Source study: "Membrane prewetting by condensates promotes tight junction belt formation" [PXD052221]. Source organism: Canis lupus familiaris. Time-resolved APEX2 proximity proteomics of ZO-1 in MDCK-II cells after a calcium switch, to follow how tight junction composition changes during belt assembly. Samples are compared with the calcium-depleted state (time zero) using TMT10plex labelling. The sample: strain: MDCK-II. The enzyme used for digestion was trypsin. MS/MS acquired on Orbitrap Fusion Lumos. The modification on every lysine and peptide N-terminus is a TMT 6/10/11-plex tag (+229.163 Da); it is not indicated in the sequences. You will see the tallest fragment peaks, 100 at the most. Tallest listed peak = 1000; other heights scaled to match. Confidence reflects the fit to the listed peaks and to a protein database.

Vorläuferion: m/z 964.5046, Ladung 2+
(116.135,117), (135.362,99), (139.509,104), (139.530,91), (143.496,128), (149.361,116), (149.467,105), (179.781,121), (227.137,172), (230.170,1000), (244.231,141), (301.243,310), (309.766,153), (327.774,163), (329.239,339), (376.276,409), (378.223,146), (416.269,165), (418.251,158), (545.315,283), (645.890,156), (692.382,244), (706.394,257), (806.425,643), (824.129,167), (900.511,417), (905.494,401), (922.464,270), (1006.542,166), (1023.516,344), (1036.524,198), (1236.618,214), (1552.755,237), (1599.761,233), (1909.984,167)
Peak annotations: 376.276 -> y1 +K; 706.394 -> y5; 922.464 -> y7 +SE; 1023.516 -> y8 +T; 1236.618 -> y10 +NV; 1599.761 -> y13 +SEF; 329.239 -> b1 +V; 416.269 -> b2 +S; 545.315 -> b3 +E; 692.382 -> b4 +F; 806.425 -> b5 +N; 905.494 -> b6 +V; 1006.542 -> b7 +T; 301.243 -> a1; 230.170 -> cleaved tag
Proposed sequence: VSEFNVTSEGSGEK
ID confidence: confident, 99%
PTMs: only the fixed ones; Precursor mass error: +0.3 ppm; Cleavages seen: 9 of 13; Neutral mass: 1926.995 Da; Order taken from the database: S8-E9, G10-E13